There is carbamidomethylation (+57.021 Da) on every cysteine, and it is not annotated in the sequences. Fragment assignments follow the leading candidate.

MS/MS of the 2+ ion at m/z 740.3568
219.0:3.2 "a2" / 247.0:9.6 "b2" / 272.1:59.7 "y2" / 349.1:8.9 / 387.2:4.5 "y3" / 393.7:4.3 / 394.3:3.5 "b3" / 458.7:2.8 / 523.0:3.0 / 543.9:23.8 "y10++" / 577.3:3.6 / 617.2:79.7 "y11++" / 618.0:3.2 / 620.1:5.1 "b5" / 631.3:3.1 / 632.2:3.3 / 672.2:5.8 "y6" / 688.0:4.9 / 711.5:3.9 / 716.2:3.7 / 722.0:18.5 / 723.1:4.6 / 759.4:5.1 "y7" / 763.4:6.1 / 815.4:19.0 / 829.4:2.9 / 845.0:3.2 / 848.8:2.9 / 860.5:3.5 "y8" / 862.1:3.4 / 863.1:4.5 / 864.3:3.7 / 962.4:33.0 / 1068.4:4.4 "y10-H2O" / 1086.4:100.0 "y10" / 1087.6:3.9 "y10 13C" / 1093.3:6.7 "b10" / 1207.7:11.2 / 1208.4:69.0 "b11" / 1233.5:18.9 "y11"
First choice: FVFPETSGLDDPR
How sure: very high
Formula: C67H98N16O22 | Share of listed intensity explained: 72% | Backbone bonds with an ion: 7 of 12 | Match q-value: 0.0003 | Observed mass: 1478.699 Da

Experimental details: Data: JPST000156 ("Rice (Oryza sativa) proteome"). Organism of origin: Oryza sativa. The sample: material: undifferentiated cultured cells; extract: tryptic digest; fraction: IEF fraction 1. Protease used: trypsin. The data come from LTQ Orbitrap. Expect fragment mass errors of up to 0.5 m/z.